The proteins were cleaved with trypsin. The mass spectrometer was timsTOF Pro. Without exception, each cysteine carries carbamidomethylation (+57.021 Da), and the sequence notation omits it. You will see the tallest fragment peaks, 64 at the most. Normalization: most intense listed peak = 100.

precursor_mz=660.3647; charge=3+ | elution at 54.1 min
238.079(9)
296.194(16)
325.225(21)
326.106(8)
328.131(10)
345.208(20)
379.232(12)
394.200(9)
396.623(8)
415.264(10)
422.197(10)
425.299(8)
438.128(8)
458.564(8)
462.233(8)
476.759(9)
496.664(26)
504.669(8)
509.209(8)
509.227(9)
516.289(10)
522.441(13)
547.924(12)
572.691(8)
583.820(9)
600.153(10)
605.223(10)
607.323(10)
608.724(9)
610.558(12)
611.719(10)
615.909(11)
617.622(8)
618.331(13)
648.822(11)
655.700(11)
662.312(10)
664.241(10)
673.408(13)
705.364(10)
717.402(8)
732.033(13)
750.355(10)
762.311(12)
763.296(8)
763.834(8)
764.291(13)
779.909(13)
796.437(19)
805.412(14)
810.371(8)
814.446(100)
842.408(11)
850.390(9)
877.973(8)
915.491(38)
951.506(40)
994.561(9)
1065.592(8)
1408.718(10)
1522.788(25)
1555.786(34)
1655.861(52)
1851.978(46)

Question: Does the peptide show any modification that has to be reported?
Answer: No, nothing to report.

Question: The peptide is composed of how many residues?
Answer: The peptide is 17 residues long.

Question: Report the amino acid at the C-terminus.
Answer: K, lysine.

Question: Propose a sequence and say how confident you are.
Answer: KPVVFTNEIHPVCLPTK, probability 0.99

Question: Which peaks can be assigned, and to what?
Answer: 296.194 = internal PVV; 325.225 = b(3); 345.208 = y(3); 462.233 = internal VFTN; 618.331 = y(5); 717.402 = y(6); 796.437 = y(7)-H2O; 814.446 = y(7); 915.491 = b(8); 951.506 = y(8); 1408.718 = y(12); 1555.786 = y(13)

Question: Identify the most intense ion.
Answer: You are looking at y(7) at m/z 814.446, which corresponds to the last 7 residues (PVCLPTK), charge 1+.

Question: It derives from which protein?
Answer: Prothrombin (f2, A0A6P6PRM9, Carassius auratus), residues 467 to 483.

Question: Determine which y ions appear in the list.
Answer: y3, y5, y6, y7, y8, y12 and y13.

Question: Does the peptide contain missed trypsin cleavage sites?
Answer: No missed cleavages.